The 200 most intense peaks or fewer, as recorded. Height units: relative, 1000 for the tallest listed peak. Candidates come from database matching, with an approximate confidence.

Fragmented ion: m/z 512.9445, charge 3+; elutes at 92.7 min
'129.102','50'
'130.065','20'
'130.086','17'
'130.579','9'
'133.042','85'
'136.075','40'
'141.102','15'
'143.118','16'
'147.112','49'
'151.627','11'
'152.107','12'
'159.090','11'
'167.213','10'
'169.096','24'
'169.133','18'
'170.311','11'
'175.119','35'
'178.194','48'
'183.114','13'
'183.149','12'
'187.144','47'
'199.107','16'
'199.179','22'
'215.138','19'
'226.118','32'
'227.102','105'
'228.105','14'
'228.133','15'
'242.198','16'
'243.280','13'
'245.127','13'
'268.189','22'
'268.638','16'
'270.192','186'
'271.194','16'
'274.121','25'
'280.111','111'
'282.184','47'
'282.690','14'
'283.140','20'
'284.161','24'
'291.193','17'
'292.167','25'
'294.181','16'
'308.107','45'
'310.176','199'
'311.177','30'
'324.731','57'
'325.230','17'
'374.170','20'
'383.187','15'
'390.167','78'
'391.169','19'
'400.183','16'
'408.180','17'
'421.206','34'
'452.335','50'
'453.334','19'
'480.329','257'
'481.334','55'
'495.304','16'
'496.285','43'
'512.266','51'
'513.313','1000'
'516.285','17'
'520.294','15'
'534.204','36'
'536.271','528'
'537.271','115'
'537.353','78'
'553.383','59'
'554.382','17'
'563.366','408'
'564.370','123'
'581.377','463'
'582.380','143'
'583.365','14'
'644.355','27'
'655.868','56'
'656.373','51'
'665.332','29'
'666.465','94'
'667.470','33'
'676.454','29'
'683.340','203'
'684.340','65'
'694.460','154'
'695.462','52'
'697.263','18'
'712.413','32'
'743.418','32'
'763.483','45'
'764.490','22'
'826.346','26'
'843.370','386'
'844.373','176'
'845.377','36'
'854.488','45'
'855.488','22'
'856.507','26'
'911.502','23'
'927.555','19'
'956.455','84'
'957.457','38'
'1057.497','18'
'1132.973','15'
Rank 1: RIPLTIC(+57.02)FPEYK
Confidence: very strong
Elemental formula: C72H113N17O18S; Calculated monoisotopic mass: 1535.8170 Da; Mass error: -3.5 ppm; Intensity explained: 71%; Species: Homo sapiens
Assigned peaks: y1-H2O+ (129.102); y1-NH3+ (130.086); immonium C(cam) (133.042); immonium Y (136.075); y1+ (147.112); b3-H2O++ (175.119); int(LT-CO) (187.144); int(PE-CO) (199.107); int(LT) (215.138); int(PE) (227.102); int(PE) M+1 (228.105); a2+ (242.198); int(FP) (245.127); y4++ (268.638); b2+ (270.192); b2+ M+1 (271.194); int(IC(+57.02)) (274.121); int(C(+57.02)F-CO) (280.111); b5-H2O++ (282.184); b5++ (291.193); y2-H2O+ (292.167); int(C(+57.02)F) (308.107); y2+ (310.176); y2+ M+1 (311.177); int(FPE) (374.170); int(PEY) (390.167); int(PEY) M+1 (391.169); y3-H2O+ (421.206); a4+ (452.335); a4+ M+1 (453.334); b4+ (480.329); b4+ M+1 (481.334); int(C(+57.02)FPE) (534.204); y4+ (536.271); y4+ M+1 (537.271); a5+ (553.383); a5+ M+1 (554.382); b5-H2O+ (563.366); b5-H2O+ M+1 (564.370); b5+ (581.377); b5+ M+1 (582.380); y5-H2O+ (665.332); a6+ (666.465); a6+ M+1 (667.470); b6-H2O+ (676.454); y5+ (683.340); y5+ M+1 (684.340); b6+ (694.460); b6+ M+1 (695.462); y6-NH3+ (826.346); y6+ (843.370); y6+ M+1 (844.373); y6+ M+2 (845.377); b7+ (854.488); b7+ M+1 (855.488); y7+ (956.455); y7+ M+1 (957.457); y8+ (1057.497)

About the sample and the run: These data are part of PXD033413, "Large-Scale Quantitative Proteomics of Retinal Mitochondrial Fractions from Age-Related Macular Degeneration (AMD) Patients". Origin (species): Homo sapiens. Experimental condition: material: retinal pigment epithelium, organelle-enriched fraction; clinical group: early AMD (Minnesota Grading System stage 2). Proteins were proteolysed with trypsin. MS used: Orbitrap Fusion Lumos.